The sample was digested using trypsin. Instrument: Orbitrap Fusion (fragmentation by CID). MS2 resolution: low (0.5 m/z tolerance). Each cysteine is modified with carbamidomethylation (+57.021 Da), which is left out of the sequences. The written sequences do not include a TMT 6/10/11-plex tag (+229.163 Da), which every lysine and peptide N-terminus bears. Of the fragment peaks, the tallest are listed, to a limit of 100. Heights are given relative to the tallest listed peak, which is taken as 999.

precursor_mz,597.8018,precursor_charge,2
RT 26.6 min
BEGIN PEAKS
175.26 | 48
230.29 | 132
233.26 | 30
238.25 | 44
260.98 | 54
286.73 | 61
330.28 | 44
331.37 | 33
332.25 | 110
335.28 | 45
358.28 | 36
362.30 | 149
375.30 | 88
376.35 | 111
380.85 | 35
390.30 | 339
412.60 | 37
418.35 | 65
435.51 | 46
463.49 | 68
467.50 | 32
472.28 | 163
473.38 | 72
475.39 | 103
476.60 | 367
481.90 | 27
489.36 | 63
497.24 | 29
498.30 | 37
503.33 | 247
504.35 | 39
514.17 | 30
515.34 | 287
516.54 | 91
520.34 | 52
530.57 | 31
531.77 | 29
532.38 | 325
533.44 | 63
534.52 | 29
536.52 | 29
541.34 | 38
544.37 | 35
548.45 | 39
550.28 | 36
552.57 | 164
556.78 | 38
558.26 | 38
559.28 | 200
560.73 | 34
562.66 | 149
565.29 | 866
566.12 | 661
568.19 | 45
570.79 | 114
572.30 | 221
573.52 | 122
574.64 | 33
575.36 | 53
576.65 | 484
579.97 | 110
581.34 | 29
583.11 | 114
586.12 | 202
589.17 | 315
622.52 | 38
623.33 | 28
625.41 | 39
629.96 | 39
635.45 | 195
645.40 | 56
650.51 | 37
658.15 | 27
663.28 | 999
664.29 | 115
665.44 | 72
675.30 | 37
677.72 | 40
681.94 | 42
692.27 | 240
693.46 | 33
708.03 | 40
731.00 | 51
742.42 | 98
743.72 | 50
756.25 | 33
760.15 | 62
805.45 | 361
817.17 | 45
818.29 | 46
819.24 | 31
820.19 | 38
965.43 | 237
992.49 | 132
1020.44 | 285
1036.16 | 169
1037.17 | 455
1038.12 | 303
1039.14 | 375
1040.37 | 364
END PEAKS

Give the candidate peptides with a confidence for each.
CICPPYR (prob. 0.98)

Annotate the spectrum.
175.26 (y1) | 362.30 (a1) | 390.30 (b1) | 475.39 (a2) | 503.33 (b2) | 504.35 (b2 M+1) | 515.34 (y4-NH3) | 516.54 (y4-NH3 M+1) | 532.38 (y4) | 533.44 (y4 M+1) | 589.17 (precursor-H2O(2+)) | 635.45 (a3) | 645.40 (b3-H2O) | 663.28 (b3) | 664.29 (b3 M+1) | 675.30 (y5-NH3) | 692.27 (y5) | 693.46 (y5 M+1) | 742.42 (b4-H2O) | 805.45 (y6) | 992.49 (a6) | 1020.44 (b6)

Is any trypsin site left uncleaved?
None.